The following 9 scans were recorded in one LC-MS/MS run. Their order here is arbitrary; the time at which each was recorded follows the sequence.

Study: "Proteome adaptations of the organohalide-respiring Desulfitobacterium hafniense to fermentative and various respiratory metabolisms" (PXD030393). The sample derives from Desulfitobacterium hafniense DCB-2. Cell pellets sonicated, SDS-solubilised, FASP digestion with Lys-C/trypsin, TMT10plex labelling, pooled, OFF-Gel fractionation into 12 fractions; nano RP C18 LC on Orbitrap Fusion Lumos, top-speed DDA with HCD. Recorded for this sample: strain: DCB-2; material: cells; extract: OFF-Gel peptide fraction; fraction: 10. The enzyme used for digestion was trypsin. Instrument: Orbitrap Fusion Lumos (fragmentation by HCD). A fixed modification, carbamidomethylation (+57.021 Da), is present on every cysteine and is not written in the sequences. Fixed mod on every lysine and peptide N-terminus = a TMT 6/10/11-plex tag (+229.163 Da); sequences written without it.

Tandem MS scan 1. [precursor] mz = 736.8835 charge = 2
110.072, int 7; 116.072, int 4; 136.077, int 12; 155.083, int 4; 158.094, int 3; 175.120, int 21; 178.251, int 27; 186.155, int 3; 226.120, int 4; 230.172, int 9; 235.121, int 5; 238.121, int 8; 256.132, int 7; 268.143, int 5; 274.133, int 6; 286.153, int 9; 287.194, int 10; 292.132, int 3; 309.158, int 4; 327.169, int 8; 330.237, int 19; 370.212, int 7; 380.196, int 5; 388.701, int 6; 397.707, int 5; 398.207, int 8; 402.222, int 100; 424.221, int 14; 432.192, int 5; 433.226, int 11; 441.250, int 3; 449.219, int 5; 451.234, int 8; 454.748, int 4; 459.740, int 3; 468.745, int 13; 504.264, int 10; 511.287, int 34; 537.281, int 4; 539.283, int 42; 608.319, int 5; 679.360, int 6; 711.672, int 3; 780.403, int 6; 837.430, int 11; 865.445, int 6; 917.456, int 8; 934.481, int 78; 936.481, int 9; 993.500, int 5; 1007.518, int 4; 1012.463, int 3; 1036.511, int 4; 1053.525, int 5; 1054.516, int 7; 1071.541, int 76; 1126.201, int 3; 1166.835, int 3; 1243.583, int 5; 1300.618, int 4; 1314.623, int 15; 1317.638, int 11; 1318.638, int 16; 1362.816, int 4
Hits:
#1 GDHPGTAAAYQR - 99%
Annotation:
y1	175.12
y4	537.28
y5	608.32
y6	679.36
y7	780.40
y8	837.43
y9	934.48
y10	1071.54
b1	287.19
b2	402.22
b3	539.28
b6++	397.71
b7	865.45
b7++	433.23
b8	936.48
b8++	468.75
b9	1007.52
b9++	504.26
y1-NH3	158.09
y2-NH3	286.15
y3-NH3	449.22
y9-NH3	917.46
y10-H2O	1053.53
y10-NH3	1054.52
b6-H2O++	388.70
b7-H2O++	424.22
b8-H2O++	459.74
a3	511.29
int(PG)	155.08
int(HP)	235.12
int(PGT-H2O)	238.12
int(PGT)	256.13
int(YQ)	292.13
int(PGTA)	327.17
int(PGTAA)	398.21
H immonium	110.07
Y immonium	136.08
tag ion	230.17
Retention time: 42.7 min

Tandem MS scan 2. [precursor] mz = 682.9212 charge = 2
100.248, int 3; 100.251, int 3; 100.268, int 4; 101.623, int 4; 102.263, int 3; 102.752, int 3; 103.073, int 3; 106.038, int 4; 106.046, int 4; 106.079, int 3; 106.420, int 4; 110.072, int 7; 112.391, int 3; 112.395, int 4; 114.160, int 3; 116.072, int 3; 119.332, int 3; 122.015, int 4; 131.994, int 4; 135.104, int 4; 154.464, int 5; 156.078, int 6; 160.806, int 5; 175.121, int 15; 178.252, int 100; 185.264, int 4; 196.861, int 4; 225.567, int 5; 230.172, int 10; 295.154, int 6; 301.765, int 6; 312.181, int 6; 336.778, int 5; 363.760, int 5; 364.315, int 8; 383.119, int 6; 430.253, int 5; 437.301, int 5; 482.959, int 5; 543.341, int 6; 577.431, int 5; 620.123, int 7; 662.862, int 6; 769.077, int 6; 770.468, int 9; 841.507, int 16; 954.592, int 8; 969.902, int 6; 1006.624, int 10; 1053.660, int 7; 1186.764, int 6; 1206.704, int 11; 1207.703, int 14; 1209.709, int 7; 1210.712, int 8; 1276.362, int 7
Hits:
#1 EALLNALVHR - 99%
Annotation:
y1	175.12
y2	312.18
y9	1006.62
b2	430.25
b3	543.34
b5	770.47
b6	841.51
b7	954.59
b8	1053.66
y2-NH3	295.15
H immonium	110.07
tag ion	230.17
Retention time: 92.0 min

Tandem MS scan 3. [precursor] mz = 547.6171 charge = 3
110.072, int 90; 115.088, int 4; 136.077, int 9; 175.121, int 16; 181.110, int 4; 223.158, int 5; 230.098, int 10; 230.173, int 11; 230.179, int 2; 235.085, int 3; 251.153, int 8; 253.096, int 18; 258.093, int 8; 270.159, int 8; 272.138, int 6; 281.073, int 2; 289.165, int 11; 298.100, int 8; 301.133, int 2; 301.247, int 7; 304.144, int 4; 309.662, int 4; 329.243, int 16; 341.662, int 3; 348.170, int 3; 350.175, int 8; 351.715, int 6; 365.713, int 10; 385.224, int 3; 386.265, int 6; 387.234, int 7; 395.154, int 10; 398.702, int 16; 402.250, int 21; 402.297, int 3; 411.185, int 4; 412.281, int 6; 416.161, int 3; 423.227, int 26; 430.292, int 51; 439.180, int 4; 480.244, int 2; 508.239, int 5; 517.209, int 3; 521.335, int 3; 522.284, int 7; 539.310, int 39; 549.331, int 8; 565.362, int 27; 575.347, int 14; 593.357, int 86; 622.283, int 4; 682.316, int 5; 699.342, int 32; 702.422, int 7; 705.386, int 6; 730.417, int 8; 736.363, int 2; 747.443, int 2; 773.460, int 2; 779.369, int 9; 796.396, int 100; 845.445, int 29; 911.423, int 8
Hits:
#1 VTYHDPCHLNR - 99%
Annotation:
y1	175.12
y2	289.17
y3	402.25
y4	539.31
y4++	270.16
y5	699.34
y5++	350.18
y6	796.40
y6++	398.70
y7	911.42
b1	329.24
b2	430.29
b3	593.36
b4	730.42
b4++	365.71
b5	845.45
b5++	423.23
y2-NH3	272.14
y3-NH3	385.22
y4-NH3	522.28
y5-NH3	682.32
y5-NH3++	341.66
y6-NH3	779.37
b2-H2O	412.28
b3-H2O	575.35
a1	301.25
a2	402.30
a3	565.36
a4	702.42
int(HL-CO)	223.16
int(PC-CO)	230.10
int(HL)	251.15
int(HD)	253.10
int(PC)	258.09
int(CH)	298.10
int(YH)	301.13
int(PCH)	395.15
int(CHL)	411.19
int(YHD)	416.16
int(PCHL)	508.24
int(TYHD)	517.21
int(PCHLN)	622.28
H immonium	110.07
Y immonium	136.08
tag ion	230.17
Retention time: 53.0 min

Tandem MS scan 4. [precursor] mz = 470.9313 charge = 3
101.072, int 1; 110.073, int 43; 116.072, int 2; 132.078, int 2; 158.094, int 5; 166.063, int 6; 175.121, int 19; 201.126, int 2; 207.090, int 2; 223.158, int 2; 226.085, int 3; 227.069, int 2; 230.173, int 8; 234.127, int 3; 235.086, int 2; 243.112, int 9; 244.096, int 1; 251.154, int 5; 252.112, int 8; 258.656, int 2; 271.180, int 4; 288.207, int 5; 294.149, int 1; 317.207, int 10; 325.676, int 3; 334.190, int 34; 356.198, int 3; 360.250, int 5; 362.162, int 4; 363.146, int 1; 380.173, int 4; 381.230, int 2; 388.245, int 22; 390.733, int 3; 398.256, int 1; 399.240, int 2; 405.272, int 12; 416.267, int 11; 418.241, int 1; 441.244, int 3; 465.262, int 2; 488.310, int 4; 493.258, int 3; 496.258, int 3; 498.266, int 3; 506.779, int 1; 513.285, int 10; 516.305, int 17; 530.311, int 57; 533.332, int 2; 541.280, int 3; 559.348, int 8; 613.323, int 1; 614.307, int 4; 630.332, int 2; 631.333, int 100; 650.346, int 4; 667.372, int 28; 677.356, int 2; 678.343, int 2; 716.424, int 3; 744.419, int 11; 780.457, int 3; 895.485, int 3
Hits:
#1 SAQDIHNQIR - 99%
Annotation:
y1	175.12
y2	288.21
y3	416.27
y4	530.31
y5	667.37
y5++	334.19
y6	780.46
y6++	390.73
y7	895.49
b1	317.21
b2	388.25
b3	516.31
b4	631.33
b5	744.42
b6++	441.24
b7++	498.27
y1-NH3	158.09
y2-NH3	271.18
y3-H2O	398.26
y3-NH3	399.24
y4-NH3	513.29
y5-NH3	650.35
y5-NH3++	325.68
b4-H2O	613.32
b4-NH3	614.31
a2	360.25
a3	488.31
a5	716.42
prec-NH3+++	465.26
int(IH-CO)	223.16
int(NQ)	243.11
int(QD)	244.10
int(IH)	251.15
int(HN)	252.11
int(NQI)	356.20
int(HNQ)	380.17
int(IHNQ)	493.26
Q immonium	101.07
H immonium	110.07
tag ion	230.17
Retention time: 50.0 min

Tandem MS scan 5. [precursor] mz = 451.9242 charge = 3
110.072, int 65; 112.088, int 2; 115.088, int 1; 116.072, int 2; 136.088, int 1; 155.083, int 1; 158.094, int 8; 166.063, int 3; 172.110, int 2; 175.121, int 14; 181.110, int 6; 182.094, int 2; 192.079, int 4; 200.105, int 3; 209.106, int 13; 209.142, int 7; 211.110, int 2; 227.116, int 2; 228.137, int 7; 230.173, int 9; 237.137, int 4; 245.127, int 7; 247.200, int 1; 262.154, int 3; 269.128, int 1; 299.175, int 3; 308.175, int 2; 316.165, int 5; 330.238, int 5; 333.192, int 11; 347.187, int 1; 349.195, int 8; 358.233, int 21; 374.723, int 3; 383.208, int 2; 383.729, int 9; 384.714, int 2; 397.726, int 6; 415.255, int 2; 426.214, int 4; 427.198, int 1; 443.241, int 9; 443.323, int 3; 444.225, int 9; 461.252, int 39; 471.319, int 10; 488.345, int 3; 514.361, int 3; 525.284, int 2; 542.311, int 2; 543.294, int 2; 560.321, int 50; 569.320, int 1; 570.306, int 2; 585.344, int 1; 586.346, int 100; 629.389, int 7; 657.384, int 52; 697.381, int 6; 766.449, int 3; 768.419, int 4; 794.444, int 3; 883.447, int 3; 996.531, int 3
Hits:
#1 QLDAHVQASR - 99%
Annotation:
y1	175.12
y2	262.15
y3	333.19
y4	461.25
y5	560.32
y6	697.38
y6++	349.20
y7	768.42
y7++	384.71
y8	883.45
y9	996.53
b1	358.23
b2	471.32
b3	586.35
b4	657.38
b5	794.44
b5++	397.73
y1-NH3	158.09
y2-NH3	245.13
y3-NH3	316.17
y4-H2O	443.24
y4-NH3	444.23
y5-H2O	542.31
y5-NH3	543.29
b3-NH3	569.32
a1	330.24
a2	443.32
a4	629.39
a5	766.45
int(QA-CO)	172.11
int(AH-CO)	181.11
int(QA)	200.11
int(AH)	209.11
int(HV-CO)	209.14
int(VQ)	228.14
int(HV)	237.14
int(VQA)	299.18
int(AHV)	308.18
H immonium	110.07
R-NH3 immonium	112.09
tag ion	230.17
Retention time: 51.3 min

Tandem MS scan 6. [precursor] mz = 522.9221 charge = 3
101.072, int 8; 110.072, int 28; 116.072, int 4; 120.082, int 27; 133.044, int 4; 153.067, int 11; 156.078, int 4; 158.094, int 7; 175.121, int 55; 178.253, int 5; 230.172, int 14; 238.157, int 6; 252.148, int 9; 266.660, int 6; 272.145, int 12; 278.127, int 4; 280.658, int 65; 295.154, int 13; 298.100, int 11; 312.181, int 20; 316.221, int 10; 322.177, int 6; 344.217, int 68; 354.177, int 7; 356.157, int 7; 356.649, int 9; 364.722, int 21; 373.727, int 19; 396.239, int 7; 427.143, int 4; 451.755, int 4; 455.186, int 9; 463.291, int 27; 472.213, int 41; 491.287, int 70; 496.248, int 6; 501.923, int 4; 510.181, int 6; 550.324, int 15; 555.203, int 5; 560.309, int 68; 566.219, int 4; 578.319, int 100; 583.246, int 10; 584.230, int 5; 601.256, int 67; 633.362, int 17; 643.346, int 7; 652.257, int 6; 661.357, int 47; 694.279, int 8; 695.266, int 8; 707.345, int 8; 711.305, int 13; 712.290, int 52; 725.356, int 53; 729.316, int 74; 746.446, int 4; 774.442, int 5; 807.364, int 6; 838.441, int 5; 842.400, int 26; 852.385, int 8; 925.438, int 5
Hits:
#1 NFSM(+15.99)IQECHR - 99%
Annotation:
y1	175.12
y2	312.18
y3	472.21
y4	601.26
y5	729.32
y6	842.40
b1	344.22
b2	491.29
b3	578.32
b4	725.36
b5	838.44
y1-NH3	158.09
y2-NH3	295.15
y3-NH3	455.19
y4-H2O	583.25
y4-NH3	584.23
y5-H2O	711.31
y5-NH3	712.29
y5-H2O++	356.16
y5-NH3++	356.65
y7-CH4SO	925.44
b3-H2O	560.31
b4-CH4SO	661.36
b4-H2O	707.35
b5-CH4SO	774.44
a1	316.22
a2	463.29
a3	550.32
int(CH)	298.10
int(ECH)	427.14
int(QECH)	555.20
Q immonium	101.07
H immonium	110.07
F immonium	120.08
C(cam) immonium	133.04
tag ion	230.17
Retention time: 57.8 min

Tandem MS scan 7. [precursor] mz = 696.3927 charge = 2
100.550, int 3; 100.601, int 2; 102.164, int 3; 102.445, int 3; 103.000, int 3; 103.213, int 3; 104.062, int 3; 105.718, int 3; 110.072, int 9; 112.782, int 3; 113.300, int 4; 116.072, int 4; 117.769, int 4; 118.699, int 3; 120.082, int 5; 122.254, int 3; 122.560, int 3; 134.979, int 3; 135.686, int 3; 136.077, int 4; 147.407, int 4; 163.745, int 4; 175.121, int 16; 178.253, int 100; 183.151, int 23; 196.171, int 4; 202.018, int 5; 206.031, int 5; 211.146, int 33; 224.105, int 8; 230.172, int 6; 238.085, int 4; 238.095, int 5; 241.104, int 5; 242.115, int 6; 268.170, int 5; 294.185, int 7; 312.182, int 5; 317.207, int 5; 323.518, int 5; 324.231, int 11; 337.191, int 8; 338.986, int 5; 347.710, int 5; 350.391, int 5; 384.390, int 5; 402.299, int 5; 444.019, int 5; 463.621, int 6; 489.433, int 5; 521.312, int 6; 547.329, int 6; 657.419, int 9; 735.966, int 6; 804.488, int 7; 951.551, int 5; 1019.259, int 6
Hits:
#1 SLLNFFEHR - 98%
Annotation:
y1	175.12
y2	312.18
b1	317.21
b4	657.42
b5	804.49
b6	951.55
a2	402.30
H immonium	110.07
F immonium	120.08
tag ion	230.17
Retention time: 100.9 min

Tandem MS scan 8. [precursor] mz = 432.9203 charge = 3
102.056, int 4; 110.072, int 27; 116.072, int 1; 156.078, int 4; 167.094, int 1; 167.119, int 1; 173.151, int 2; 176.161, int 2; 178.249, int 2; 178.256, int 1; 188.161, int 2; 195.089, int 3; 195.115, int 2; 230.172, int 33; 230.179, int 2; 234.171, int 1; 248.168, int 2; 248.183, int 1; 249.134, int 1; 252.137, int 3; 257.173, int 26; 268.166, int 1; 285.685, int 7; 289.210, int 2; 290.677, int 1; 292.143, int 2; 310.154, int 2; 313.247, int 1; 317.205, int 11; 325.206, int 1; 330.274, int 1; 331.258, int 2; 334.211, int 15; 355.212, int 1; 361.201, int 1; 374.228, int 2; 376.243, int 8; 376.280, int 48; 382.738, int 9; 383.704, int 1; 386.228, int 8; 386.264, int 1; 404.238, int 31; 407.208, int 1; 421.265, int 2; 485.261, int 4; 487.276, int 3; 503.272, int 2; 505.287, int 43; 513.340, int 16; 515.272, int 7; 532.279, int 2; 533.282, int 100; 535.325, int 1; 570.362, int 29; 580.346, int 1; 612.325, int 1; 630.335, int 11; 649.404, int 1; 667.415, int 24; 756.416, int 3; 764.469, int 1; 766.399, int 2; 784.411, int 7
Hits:
#1 SSEPPGHK - 99%
Annotation:
y1	376.28
y2	513.34
y2++	257.17
y3	570.36
y3++	285.69
y4	667.42
y4++	334.21
y5	764.47
y5++	382.74
b1	317.21
b2	404.24
b3	533.28
b4	630.34
b6	784.41
y4-H2O	649.40
y5-NH3++	374.23
b2-H2O	386.23
b3-H2O	515.27
b4-H2O	612.33
b6-H2O	766.40
a1	289.21
a2	376.24
a3	505.29
a6	756.42
int(GH-CO)	167.09
int(PP-CO)	167.12
int(GH)	195.09
int(PP)	195.12
int(PPG)	252.14
int(PGH)	292.14
E immonium	102.06
H immonium	110.07
tag ion	230.17
Retention time: 42.5 min

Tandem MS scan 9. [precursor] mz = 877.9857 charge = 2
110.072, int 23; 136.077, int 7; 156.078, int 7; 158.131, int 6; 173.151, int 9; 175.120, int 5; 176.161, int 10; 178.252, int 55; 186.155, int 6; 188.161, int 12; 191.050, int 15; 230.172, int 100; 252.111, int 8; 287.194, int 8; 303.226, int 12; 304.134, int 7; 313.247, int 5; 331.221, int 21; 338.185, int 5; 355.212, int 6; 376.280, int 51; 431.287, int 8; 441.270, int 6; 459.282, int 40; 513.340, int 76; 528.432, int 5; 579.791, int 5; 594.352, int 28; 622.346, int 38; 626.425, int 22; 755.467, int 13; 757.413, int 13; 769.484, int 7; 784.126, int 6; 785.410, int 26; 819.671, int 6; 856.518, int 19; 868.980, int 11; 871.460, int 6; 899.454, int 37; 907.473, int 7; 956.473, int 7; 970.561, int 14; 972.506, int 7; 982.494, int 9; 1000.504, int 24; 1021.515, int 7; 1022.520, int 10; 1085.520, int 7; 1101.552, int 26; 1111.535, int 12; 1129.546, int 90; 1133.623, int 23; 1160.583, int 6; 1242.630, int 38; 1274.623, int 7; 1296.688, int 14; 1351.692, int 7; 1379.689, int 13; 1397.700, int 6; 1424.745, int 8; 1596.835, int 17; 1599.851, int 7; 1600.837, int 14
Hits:
#1 TQYYNTEIHK - 99%
Annotation:
y1	376.28
y2	513.34
y3	626.43
y4	755.47
y5	856.52
y6	970.56
y7	1133.62
y8	1296.69
y9	1424.75
b1	331.22
b2	459.28
b3	622.35
b4	785.41
b5	899.45
b6	1000.50
b7	1129.55
b8	1242.63
b9	1379.69
b2-H2O	441.27
b6-H2O	982.49
b7-H2O	1111.54
a1	303.23
a2	431.29
a3	594.35
a4	757.41
a5	871.46
a6	972.51
a7	1101.55
a9	1351.69
prec-H2O++	868.98
H immonium	110.07
Y immonium	136.08
tag ion	230.17
Retention time: 66.0 min